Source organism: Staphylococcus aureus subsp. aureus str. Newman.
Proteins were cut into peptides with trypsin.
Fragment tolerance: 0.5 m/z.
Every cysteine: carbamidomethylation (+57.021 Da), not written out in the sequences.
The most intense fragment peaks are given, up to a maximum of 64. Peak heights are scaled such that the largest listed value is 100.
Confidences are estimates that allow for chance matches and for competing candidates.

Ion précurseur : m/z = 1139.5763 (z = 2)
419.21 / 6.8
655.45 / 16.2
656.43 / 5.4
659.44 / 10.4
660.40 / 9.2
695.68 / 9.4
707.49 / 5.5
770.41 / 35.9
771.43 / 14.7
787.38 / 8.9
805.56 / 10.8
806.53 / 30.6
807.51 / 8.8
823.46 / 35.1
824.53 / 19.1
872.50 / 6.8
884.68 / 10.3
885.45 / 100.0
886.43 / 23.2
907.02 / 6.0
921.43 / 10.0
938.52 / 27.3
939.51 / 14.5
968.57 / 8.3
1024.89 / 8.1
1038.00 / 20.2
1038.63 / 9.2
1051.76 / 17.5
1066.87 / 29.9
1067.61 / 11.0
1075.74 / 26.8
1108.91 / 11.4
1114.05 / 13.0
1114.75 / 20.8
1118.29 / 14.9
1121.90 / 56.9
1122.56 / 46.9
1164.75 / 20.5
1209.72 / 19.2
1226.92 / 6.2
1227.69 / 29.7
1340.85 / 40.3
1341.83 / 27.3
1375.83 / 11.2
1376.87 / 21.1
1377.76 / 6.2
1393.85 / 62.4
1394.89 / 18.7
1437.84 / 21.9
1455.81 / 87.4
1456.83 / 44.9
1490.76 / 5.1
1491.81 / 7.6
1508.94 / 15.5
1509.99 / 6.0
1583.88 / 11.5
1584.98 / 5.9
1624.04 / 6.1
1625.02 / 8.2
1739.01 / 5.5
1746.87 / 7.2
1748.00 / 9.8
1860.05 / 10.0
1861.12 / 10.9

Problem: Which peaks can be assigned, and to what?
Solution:
- y4+, 419.21
- y7+ +QYL, 823.46
- y8+ +D, 938.52
- y9+ +I, 1051.76
- y10+ +L, 1164.75
- y12+ +TK, 1393.85
- y13+ +D, 1508.94
- y14+ +D, 1624.04
- y15+ +D, 1739.01
- b5+, 655.45
- b6+ +D, 770.41
- b7+ +D, 885.45
- b9+ +TK, 1114.75
- b10+ +L, 1227.69
- b11+ +I, 1340.85
- b12+ +D, 1455.81
- b13+ +Q, 1583.88
- b14+ +Y, 1746.87
- b15+ +L, 1860.05
- y7-H2O+, 805.56
- y12-H2O+, 1375.83
- y12-NH3+, 1376.87
- y13-H2O+, 1490.76
- y13-NH3+, 1491.81
- b8-H2O+, 968.57
- b10-H2O+, 1209.72
- b12-H2O+, 1437.84
- b5+ isotope, 656.43
- b6+ isotope, 771.43
- y7+ isotope, 824.53
- b7+ isotope, 886.43
- y8+ isotope, 939.51
- b11+ isotope, 1341.83
- y12-NH3+ isotope, 1377.76
- y12+ isotope, 1394.89
- b12+ isotope, 1456.83
- y13+ isotope, 1509.99
- b13+ isotope, 1584.98
- b15+ isotope, 1861.12

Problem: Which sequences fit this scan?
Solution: VFHRDDDTKLIDQYLTNGK
Reliability: high, 99%

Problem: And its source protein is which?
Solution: Thioredoxin (ACR79_12645, W8UWE2), residues 86 to 104; it is shared, with other genes numbering 5.